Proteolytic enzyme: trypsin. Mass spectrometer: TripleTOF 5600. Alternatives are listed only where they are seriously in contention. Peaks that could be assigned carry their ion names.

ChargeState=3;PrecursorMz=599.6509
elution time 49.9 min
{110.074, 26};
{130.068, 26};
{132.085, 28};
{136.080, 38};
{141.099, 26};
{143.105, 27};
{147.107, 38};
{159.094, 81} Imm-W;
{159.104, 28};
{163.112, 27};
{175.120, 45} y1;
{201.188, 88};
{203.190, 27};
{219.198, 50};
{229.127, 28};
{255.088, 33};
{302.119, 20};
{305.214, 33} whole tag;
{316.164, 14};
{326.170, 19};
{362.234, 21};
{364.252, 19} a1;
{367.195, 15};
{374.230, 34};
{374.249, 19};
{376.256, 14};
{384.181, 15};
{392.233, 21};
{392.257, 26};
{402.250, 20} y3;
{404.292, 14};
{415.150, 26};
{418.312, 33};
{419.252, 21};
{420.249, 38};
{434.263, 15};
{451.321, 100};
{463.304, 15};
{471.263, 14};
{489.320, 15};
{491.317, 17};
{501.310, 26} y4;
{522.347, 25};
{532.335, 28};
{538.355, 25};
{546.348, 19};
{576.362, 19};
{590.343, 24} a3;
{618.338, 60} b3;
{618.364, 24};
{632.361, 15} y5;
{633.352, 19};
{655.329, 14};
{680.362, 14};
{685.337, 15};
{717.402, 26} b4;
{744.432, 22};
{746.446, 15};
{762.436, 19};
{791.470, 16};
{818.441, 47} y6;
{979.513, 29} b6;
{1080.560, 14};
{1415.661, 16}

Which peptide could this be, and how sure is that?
{"[iTRAQ8plex]-SPEVFDWMVNIR": 0.99}

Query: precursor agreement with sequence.
+4.2 ppm, based on a calculated m/z of 599.6484.